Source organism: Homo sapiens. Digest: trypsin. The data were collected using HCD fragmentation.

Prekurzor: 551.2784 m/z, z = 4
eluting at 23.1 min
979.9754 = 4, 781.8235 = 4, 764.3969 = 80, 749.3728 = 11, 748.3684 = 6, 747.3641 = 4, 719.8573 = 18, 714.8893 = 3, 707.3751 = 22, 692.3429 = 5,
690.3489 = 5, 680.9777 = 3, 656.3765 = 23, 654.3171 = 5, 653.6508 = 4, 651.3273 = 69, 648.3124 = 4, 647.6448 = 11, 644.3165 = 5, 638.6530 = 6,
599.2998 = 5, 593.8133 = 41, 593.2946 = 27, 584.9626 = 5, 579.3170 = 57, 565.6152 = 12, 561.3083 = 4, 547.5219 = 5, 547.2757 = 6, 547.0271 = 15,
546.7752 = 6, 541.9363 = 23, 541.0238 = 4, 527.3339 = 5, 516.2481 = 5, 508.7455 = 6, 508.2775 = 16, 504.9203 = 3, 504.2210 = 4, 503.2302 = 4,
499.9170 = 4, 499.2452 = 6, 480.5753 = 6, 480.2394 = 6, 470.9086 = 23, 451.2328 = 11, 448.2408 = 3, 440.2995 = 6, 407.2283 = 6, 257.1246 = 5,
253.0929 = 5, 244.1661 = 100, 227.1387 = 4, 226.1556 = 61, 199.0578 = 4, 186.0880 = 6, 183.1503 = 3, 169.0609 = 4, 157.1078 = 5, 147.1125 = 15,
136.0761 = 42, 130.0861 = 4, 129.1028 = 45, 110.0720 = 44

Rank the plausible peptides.
1. RLLGSESTRGEDHGQATYPK, 99%

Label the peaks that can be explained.
mz,ion
110.0720,Imm-H
129.1028,y1-18
130.0861,y1-17
136.0761,Imm-Y
147.1125,y1
186.0880,int(GQ)
226.1556,y2-18
227.1387,y2-17
244.1661,y2
253.0929,int(DH)
257.1246,int(GQA)
407.2283,y3
440.2995,b4
451.2328,y8^2+
480.2394,b13^3+
480.5753,b13^3+ isotope
499.2452,b14^3+
508.2775,y4
508.7455,y9^2+
516.2481,y14^3+
527.3339,b5
541.9363,b15^3+
546.7752,precursor-18^4+
547.0271,precursor-17^4+
547.2757,precursor-17^4+ isotope
547.5219,precursor-17^4+ 2nd isotope
561.3083,y5-18
565.6152,b16^3+
579.3170,y5
593.8133,b11^2+
599.2998,b17^3+
651.3273,b12^2+
653.6508,b18^3+
656.3765,b6
690.3489,y6-17
707.3751,y6
719.8573,b13^2+
747.3641,y7-17
748.3684,b14^2+
764.3969,y7
979.9754,b18^2+

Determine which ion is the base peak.
The m/z 244.1661 peak is y2, meaning the last 2 residues (PK), charge 1+.

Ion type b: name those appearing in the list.
b4, b5, b6, b11, b12, b13, b14, b15, b16, b17 and b18.

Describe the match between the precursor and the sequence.
We calculate m/z 551.2779, so the error is +0.9 ppm.

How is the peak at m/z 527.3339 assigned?
m/z 527.3339 represents b5, namely the first 5 residues (RLLGS), charge 1+.